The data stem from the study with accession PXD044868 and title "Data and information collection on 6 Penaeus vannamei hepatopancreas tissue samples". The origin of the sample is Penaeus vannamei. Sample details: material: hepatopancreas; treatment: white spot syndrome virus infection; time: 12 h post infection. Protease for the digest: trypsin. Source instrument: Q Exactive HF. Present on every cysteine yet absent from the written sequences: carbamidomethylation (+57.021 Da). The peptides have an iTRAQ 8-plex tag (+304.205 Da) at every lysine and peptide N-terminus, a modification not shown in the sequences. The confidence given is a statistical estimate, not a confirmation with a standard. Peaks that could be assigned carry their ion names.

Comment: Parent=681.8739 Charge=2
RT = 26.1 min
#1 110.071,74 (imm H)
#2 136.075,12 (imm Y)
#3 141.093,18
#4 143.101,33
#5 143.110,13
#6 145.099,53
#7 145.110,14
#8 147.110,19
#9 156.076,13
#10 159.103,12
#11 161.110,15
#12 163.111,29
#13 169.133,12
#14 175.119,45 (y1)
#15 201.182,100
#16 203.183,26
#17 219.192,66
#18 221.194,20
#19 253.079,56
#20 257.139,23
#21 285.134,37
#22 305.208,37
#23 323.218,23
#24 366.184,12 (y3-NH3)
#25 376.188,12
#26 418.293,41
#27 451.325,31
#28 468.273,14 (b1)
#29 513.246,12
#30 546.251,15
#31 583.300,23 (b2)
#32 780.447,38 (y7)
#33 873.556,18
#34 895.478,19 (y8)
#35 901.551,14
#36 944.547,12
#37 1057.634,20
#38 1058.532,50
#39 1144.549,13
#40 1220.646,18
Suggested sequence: YDANLVHAR - strong, 90%
Monoisotopic mass: 1361.7359 Da
Matched intensity: 21%
Backbone bonds with an ion: 3 of 8
Protein: ABC transporter (C7M84_017120, A0A3R7NRP2)
Position in protein: 338-346
Taxon: Penaeus vannamei
Observed mass: 1361.733 Da